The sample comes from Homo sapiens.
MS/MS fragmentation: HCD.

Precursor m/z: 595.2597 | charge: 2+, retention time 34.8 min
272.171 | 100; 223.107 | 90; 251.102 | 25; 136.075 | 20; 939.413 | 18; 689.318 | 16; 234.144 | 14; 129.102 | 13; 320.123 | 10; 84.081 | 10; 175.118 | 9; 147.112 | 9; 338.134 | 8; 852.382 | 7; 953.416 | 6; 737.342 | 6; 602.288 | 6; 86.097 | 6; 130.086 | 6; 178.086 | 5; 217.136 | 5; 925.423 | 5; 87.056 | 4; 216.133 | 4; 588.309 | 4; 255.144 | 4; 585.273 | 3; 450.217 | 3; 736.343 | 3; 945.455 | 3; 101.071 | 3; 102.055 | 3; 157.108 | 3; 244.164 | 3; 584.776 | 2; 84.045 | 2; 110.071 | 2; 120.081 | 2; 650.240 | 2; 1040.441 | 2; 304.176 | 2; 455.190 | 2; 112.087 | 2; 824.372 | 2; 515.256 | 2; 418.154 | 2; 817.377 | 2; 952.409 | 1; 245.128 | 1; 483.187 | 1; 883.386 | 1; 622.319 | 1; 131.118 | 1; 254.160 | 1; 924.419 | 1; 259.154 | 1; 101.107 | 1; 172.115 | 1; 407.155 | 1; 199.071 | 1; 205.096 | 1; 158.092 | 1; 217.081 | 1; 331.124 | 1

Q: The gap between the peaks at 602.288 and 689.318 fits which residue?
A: Observed difference: 87.030. Matching residue: serine (S). Residue mass: 87.032.

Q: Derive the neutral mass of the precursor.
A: Using (m/z − 1.00728) × 2, the mass is 1188.505 Da.

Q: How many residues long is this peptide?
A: 10 residues in total.

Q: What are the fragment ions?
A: 175.118 (y1), 272.171 (y2), 515.256 (y4), 602.288 (y5), 689.318 (y6), 852.382 (y7), 939.413 (y8), 251.102 (b2), 338.134 (b3), 157.108 (y1-H2O), 158.092 (y1-NH3), 254.160 (y2-H2O), 255.144 (y2-NH3), 320.123 (b3-H2O), 483.187 (b4-H2O), 223.107 (a2), 331.124 (int. SQD), 418.154 (int. SSQD), 84.045 (Imm-Q-NH3), 101.071 (Imm-Q), 112.087 (Imm-R-NH3), 136.075 (Imm-Y)

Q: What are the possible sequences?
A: SYSYSSQDPR - 99%

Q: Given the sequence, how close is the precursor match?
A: Theoretical m/z 595.2596; mass error +0.1 ppm.